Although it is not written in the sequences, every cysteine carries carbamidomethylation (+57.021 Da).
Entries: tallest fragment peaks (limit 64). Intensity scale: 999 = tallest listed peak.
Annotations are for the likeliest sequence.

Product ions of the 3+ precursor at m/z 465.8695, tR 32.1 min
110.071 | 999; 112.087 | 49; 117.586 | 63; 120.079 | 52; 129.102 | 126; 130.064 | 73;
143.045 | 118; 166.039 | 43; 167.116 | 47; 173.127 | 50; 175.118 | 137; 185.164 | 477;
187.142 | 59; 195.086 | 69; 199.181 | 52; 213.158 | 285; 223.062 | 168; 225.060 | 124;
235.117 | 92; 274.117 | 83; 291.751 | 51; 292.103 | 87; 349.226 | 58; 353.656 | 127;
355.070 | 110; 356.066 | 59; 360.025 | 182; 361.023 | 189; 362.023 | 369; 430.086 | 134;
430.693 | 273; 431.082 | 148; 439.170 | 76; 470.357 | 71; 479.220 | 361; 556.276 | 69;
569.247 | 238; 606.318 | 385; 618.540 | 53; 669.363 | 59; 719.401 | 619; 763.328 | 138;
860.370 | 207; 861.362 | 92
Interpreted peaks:
- 175.118: y1+
- 569.247: y4+
- 353.656: y5++
- 763.328: y6+
- 430.693: y7++
- 479.220: y8++
- 439.170: b3+
- 274.117: a2+
- 110.071: immonium H
- 112.087: immonium R-NH3
- 120.079: immonium F
Candidates, best first:
1. DWHPPGHCSFR | 99%
Molecular formula: C62H82N20O16S
Matched intensity: 35%
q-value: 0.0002
Source protein: nicotinamidase (pncA, A0A0K2GGY0)
Position in protein: 56-66
Protein's organism: Nitrospira moscoviensis
Neutral mass: 1394.587 Da

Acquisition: The sample was prepared from Nitrospira moscoviensis. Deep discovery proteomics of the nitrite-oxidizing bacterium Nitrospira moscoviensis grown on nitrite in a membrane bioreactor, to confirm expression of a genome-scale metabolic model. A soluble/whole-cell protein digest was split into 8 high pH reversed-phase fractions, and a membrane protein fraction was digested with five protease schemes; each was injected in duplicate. Enzymatic digestion was performed using trypsin. The mass spectrometer was Q Exactive.